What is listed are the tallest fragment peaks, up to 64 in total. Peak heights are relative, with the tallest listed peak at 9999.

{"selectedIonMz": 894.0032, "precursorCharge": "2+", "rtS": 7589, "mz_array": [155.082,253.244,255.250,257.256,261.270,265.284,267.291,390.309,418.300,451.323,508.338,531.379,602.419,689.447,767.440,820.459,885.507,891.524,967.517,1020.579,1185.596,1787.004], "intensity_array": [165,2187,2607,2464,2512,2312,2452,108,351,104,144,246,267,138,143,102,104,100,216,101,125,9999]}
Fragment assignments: 451.323 [y1], 508.338 [y2], 767.440 [y4], 967.517 [y6], 1185.596 [y8], 418.300 [b1], 531.379 [b2], 602.419 [b3], 689.447 [b4], 891.524 [b6], 1020.579 [b7], 390.309 [a1], 885.507 [precursor-NH3^2+], 1787.004 [precursor]
Shortlist: {"(tmtpro)-ILASMAEMQGK(tmtpro)": "90%"}
PTMs: a TMTpro tag on the N-terminus and a TMTpro tag on K11
Formula: C65[13C]14H137N15[15N]4O22S2
Intensity explained: 45%
Taxon: Cricetulus griseus
Precursor neutral mass: 1785.992 Da

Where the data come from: The analysed material came from Cricetulus griseus. Sample conditions: run type: fraction series; strain: CHO-K1 GS; material: cells; extract: tryptic peptides, high pH reversed-phase fraction; fraction: fraction 4. The peptides come from proteins digested with trypsin. MS/MS acquired on timsTOF Pro.